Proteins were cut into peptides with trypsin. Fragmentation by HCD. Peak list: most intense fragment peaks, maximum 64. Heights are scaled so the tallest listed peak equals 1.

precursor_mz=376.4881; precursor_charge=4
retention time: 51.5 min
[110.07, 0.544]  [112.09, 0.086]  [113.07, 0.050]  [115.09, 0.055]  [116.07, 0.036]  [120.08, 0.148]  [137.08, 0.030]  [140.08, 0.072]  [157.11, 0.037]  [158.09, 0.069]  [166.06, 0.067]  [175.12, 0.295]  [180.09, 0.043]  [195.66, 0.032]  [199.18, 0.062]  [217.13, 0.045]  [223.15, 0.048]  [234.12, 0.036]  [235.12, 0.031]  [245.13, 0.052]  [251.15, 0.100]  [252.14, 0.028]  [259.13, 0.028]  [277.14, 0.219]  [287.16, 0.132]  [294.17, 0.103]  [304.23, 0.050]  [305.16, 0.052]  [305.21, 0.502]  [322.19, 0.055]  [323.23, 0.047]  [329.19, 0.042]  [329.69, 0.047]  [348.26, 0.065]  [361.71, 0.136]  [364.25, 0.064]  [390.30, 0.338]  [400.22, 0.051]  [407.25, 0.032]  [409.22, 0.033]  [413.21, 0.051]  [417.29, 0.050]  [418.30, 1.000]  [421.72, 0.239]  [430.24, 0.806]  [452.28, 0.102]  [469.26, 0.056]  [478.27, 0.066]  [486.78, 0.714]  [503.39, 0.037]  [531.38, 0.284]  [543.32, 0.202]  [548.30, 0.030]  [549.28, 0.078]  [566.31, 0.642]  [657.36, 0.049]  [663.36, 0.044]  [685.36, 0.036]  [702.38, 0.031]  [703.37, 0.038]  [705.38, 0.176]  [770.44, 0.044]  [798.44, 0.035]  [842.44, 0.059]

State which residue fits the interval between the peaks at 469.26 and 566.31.
With a residue mass of 97.05, proline (P) matches the gap of 97.05.

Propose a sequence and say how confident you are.
1) (tmtpro)-LLLHRPFFR | 99%

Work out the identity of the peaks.
mz,ion
175.12,y1
322.19,y2
469.26,y3
566.31,y4
361.71,y5++
430.24,y6++
287.16,y6+++
486.78,y7++
543.32,y8++
418.30,b1
531.38,b2
157.11,y1-H2O
158.09,y1-NH3
305.16,y2-NH3
549.28,y4-NH3
705.38,y5-NH3
842.44,y6-NH3
421.72,y6-NH3++
478.27,y7-NH3++
390.30,a1
503.39,a2
217.13,internal-PF-CO
223.15,internal-LH-CO
245.13,internal-PF
251.15,internal-LH
294.17,internal-HR
407.25,internal-LHR
110.07,imm H
112.09,imm R-NH3
120.08,imm F
305.21,whole tag

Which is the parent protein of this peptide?
Dimethyladenosine transferase (DIMT1, Q9UNQ2), residues 141 to 149.

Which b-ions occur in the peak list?
b1 and b2.

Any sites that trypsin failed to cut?
Missed cleavages: none.